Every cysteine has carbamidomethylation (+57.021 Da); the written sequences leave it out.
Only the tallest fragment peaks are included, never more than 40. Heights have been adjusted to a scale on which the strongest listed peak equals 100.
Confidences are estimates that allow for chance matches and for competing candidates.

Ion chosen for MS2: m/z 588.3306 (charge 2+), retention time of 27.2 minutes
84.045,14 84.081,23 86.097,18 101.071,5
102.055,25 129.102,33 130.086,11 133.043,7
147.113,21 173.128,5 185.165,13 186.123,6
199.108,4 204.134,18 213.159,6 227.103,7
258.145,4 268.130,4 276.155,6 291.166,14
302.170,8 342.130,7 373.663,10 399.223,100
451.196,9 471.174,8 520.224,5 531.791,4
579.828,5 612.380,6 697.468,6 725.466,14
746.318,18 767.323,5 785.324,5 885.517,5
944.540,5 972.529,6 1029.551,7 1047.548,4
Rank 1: LVTRAAICSGK [99%]
Calculated monoisotopic mass: 1174.6492 Da
Share of listed intensity explained: 47%
Order not shown by the fragments: T3-A6
Marked peaks: Imm-K-NH3 84.08; Imm-L/I 86.10; y1-H2O 129.10; y1-NH3 130.09; Imm-C(cam) 133.04; y1 147.11; a2 185.17; y2-H2O 186.12; y2 204.13; b2 213.16; y3 291.17; y4 451.20; y10²⁺ 531.79; b6 612.38; a7 697.47; b7 725.47; a9 944.54; b9 972.53; b10 1029.55

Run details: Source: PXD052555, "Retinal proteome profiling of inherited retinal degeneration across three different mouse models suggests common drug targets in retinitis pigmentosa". Sample organism: Mus musculus. Experimental condition: material: retina; genotype: Pde6b rd10 homozygous; health: retinitis pigmentosa model; time: postnatal day 38; setting: dark rearing to postnatal day 28, then cyclic light rearing for 9 days; sex: male. Digested with trypsin. Setup: Q Exactive, HCD.